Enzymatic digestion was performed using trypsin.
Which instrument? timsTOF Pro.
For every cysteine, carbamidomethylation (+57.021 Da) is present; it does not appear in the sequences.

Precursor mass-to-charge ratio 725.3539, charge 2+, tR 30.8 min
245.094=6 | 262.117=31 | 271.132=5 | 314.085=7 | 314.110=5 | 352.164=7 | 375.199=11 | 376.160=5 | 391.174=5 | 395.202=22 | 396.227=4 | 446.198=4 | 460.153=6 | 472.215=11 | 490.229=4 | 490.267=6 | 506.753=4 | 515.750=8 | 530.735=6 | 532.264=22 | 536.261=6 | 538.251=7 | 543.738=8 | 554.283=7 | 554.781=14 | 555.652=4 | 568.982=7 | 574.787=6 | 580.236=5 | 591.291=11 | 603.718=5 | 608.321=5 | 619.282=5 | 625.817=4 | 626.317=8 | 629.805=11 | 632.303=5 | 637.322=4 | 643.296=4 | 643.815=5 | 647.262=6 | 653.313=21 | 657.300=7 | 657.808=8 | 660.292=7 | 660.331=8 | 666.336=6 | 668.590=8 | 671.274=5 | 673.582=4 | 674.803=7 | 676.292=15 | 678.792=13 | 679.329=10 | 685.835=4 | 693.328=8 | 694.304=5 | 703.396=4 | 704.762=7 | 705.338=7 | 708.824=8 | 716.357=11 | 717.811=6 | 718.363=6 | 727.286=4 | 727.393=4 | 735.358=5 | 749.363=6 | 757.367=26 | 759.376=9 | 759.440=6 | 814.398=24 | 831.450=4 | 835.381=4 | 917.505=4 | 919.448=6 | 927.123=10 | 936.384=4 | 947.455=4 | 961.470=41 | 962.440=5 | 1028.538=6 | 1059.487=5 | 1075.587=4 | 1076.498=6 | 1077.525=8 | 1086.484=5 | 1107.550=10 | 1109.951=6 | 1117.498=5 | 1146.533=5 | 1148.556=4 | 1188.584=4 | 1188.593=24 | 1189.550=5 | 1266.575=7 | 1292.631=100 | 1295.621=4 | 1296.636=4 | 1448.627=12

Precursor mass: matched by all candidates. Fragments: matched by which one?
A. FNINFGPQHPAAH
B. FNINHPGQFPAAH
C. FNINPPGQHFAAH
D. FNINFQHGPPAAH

A - FNINFGPQHPAAH. Matched fragment ions of the b and y series: 11 for A, 7 for B, 5 for C and 7 for D.

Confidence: almost certain
Annotation: b2-NH3+ at 245.09 | b2+ at 262.12 | b3+ at 375.20 | y4+ at 395.20 | b4-NH3+ at 472.22 | y5+ at 532.26 | y10++ at 538.25 | b5-NH3+ at 619.28 | y6-NH3+ at 643.30 | y6+ at 660.33 | b6+ at 693.33 | precursor-H2O++ at 716.36 | y7+ at 757.37 | y8+ at 814.40 | y9+ at 961.47 | y11+ at 1188.59